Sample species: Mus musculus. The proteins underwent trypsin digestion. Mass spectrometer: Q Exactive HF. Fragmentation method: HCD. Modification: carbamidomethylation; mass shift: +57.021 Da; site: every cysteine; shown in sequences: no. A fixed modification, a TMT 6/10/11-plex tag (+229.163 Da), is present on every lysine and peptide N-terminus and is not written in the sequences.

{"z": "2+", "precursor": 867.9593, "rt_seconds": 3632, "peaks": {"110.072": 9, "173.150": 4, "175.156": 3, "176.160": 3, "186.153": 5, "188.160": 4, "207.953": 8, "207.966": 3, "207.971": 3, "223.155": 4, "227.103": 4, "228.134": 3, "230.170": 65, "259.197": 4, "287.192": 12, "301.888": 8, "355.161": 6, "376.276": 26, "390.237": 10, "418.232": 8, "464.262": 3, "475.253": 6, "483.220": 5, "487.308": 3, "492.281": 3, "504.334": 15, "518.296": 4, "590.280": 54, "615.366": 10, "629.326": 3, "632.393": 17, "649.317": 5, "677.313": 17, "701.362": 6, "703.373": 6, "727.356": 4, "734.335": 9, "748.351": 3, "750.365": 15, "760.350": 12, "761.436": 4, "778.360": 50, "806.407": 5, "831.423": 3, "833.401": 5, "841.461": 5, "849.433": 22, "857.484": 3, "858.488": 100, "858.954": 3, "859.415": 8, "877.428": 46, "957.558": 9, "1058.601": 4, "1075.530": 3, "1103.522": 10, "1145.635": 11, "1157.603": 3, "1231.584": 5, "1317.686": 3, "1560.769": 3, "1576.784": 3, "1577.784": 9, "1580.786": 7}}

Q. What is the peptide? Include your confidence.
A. GMGDSTVPEQQK
Confidence in the match: firm

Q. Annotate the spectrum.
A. {"y1": 376.276, "y2": 504.334, "y3": 632.393, "y4": 761.436, "y5": 858.488, "y6": 957.558, "y7": 1058.601, "y8": 1145.635, "y10": 1317.686, "b1": 287.192, "b2": 418.232, "b3": 475.253, "b4": 590.280, "b5": 677.313, "b6": 778.360, "b7": 877.428, "b9": 1103.522, "b10": 1231.584, "y2-NH3": 487.308, "y3-NH3": 615.366, "y5-NH3": 841.461, "b6-H2O": 760.350, "b7-H2O": 859.415, "a1": 259.197, "a2": 390.237, "a5": 649.317, "a6": 750.365, "a7": 849.433, "a9": 1075.530, "p-H2O(2+)": 858.954, "PE internal": 227.103, "PEQ internal": 355.161, "PEQQ internal": 483.220, "cleaved tag": 230.170}

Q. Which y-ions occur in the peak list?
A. y1, y2, y3, y4, y5, y6, y7, y8 and y10.